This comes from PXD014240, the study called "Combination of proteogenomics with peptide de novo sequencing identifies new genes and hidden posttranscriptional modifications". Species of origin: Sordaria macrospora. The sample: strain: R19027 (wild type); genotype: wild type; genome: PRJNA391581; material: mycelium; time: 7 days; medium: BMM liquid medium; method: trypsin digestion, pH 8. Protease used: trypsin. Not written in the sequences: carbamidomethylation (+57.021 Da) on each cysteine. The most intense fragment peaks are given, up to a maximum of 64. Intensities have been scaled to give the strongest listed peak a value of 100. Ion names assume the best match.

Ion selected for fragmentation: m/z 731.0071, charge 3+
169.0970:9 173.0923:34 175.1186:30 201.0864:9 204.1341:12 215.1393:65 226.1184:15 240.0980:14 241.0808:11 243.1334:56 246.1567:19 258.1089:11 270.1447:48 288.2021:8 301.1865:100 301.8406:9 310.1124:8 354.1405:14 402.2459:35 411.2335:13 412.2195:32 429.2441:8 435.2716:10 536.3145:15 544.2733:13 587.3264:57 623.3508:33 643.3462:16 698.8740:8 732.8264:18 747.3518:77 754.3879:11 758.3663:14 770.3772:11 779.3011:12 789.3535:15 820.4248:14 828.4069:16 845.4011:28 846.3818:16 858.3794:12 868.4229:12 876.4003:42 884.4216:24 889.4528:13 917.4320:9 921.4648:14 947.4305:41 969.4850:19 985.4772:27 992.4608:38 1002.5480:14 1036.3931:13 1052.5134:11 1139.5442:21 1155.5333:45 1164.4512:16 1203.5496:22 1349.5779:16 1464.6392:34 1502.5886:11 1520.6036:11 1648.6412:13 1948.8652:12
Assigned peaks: 175.12 is y1, 288.20 is y2, 435.27 is y3, 536.31 is y4, 623.35 is y5, 754.39 is y6, 868.42 is y7, 969.49 is y8, 1203.55 is y10, 876.40 is y16^2, 917.43 is b9, 1052.51 is y9-CH4SO, 1139.54 is y10-CH4SO, 828.41 is b8-H2O
Likeliest peptide: VDKPASTM(ox)AASM(ox)TNMSTFLR [0.55]; alternatively VDKPASTM(ox)AASMTNM(ox)STFLR [0.35]
Organism: Sordaria macrospora; Measured neutral mass: 2189.999 Da
Probably mixed in: IEEQNLNGHYFSDVDQPGK (3+, m/z 730.67): 204.13 is y2, 243.13 is b2, 301.19 is y3, 429.24 is y4, 544.27 is y5, 758.37 is y7, 845.40 is y8, 992.46 is y9, 1155.53 is y10